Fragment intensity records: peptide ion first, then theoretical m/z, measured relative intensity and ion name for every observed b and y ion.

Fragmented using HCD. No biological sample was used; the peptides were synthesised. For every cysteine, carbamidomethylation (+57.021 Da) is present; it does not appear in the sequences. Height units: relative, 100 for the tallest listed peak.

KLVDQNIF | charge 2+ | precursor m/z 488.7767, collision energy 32
<166.086, 100> [y1]
<242.186, 9> [b2]
<279.170, 7> [y2]
<292.674, 3> [b5²⁺]
<341.255, 26> [b3]
<349.695, 3> [b6²⁺]
<456.282, 18> [b4]
<584.340, 28> [b5]
<698.383, 79> [b6]
<811.467, 18> [b7]

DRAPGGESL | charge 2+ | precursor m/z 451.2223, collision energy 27
<132.102, 35> [y1]
<219.134, 52> [y2]
<272.135, 4> [b2]
<277.638, 3> [b6²⁺]
<342.159, 5> [b7²⁺]
<343.172, 12> [b3]
<385.675, 7> [b8²⁺]
<440.225, 2> [b4]
<497.247, 11> [b5]
<554.268, 22> [b6]
<559.272, 6> [y6]
<683.311, 100> [b7]
<770.343, 54> [b8]

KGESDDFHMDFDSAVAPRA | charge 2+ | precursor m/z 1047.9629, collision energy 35
<186.124, 9> [b2]
<246.156, 6> [y2]
<315.166, 14> [b3]
<343.209, 34> [y3]
<414.246, 32> [y4]
<513.314, 12> [y5]
<517.225, 22> [b5]
<581.727, 7> [b10²⁺]
<584.352, 14> [y6]
<632.252, 23> [b6]
<658.806, 8> [y12²⁺]
<671.383, 100> [y7]
<712.775, 5> [b12²⁺]
<779.321, 6> [b7]
<786.410, 14> [y8]
<916.380, 13> [b8]
<933.479, 47> [y9]
<1048.506, 59> [y10]

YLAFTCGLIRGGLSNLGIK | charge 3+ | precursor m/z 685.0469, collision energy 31
<147.113, 8> [y1]
<260.197, 4> [y2]
<277.155, 36> [b2]
<317.218, 7> [y3]
<348.192, 11> [b3]
<430.302, 2> [y4]
<507.806, 1> [y10²⁺]
<544.345, 2> [y5]
<564.348, 2> [y11²⁺]
<631.377, 2> [y6]
<649.401, 5> [y13²⁺]
<729.417, 13> [y14²⁺]
<779.940, 30> [y15²⁺]
<853.475, 36> [y16²⁺]
<858.504, 2> [y9]
<888.993, 100> [y17²⁺]
<945.535, 11> [y18²⁺]
<1014.605, 1> [y10]